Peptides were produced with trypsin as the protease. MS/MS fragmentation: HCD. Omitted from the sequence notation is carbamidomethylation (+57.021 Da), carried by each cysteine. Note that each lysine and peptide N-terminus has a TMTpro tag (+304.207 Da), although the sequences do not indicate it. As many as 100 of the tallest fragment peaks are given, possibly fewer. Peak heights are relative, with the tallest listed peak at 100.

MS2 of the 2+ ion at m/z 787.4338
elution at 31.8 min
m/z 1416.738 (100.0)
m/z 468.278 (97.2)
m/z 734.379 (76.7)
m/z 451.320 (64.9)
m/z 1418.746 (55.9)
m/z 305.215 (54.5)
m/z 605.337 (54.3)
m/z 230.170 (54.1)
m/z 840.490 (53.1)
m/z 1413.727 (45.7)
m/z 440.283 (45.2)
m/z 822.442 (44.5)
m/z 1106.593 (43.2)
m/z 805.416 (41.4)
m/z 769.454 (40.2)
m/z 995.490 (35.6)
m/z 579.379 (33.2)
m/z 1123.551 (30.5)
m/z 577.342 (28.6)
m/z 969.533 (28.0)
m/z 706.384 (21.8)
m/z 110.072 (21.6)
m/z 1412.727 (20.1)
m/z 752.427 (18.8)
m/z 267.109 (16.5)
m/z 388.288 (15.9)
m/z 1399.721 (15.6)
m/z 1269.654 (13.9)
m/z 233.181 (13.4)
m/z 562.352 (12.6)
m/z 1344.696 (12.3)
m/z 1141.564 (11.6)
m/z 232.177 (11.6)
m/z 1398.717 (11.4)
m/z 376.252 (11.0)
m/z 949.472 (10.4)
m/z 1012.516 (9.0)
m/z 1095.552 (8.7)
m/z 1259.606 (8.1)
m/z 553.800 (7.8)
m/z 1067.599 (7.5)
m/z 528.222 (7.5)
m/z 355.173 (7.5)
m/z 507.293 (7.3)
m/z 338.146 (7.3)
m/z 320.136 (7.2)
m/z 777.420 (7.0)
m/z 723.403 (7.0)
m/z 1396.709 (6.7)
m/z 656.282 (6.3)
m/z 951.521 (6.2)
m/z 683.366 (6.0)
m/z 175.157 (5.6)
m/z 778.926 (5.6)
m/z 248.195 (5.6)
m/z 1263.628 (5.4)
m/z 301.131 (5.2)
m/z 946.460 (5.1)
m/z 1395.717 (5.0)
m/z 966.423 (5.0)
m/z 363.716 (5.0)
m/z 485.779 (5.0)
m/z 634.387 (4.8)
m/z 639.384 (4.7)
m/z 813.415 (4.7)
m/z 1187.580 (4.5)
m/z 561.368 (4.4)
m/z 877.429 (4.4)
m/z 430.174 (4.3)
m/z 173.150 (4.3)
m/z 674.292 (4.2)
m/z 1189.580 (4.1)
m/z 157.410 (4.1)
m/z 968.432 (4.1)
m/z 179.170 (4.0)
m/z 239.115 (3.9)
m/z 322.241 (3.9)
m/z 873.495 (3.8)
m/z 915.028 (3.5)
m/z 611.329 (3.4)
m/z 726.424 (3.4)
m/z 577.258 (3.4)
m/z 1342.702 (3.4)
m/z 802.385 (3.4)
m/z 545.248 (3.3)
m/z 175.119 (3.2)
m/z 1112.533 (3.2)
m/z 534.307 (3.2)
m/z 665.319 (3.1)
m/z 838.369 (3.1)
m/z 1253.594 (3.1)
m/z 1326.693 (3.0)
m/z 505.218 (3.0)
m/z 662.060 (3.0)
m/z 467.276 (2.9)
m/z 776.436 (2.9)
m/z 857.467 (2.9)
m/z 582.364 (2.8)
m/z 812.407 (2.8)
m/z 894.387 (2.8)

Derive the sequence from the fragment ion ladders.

Neutral mass 1572.853 Da (precursor m/z 787.4338, 2+).

The y series goes from the C-terminus, and its starting value is water plus a proton (19.018):
y1 451.320: +432.302 = K(+304.21)
y2 579.379: +128.059 = Q
y3 769.454: +190.075 = W(+3.99)
y4 840.490: +71.036 = A
y5 969.533: +129.043 = E
y6 1106.593: +137.060 = H
What remains between the final y ion and the whole peptide (MH+)? 467.27 = Y with the terminal +304.21

b series, N-terminal residue first, counted from a proton (1.007):
b1 468.278: +467.271 = Y with the terminal +304.21
b2 605.337: +137.059 = H
b3 734.379: +129.042 = E
b4 805.416: +71.037 = A
b5 995.490: +190.074 = W(+3.99)
b6 1123.551: +128.061 = Q
Difference between MH+ less water and the last b ion: 432.30 = K(+304.21)

Match = YHEAW[Trp->Kynurenin]QK, mass (calc.) = 1572.855 Da.

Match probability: 90%
Matched peaks: 110.072 = immonium H, 239.115 = int(HE-CO), 267.109 = int(HE), 305.215 = cleaved tag, 320.136 = int(HEA-H2O), 338.146 = int(HEA), 440.283 = a1, 451.320 = y1, 468.278 = b1, 528.222 = int(HEAW[Trp->Kynurenin]), 553.800 = y6^2+, 561.368 = y2-H2O, 562.352 = y2-NH3, 577.342 = a2, 579.379 = y2, 605.337 = b2, 706.384 = a3, 734.379 = b3, 752.427 = y3-NH3, 769.454 = y3, 777.420 = a4, 778.926 = parent-NH3^2+, 805.416 = b4, 840.490 = y4, 951.521 = y5-H2O, 969.533 = y5, 995.490 = b5, 1095.552 = a6, 1106.593 = y6, 1123.551 = b6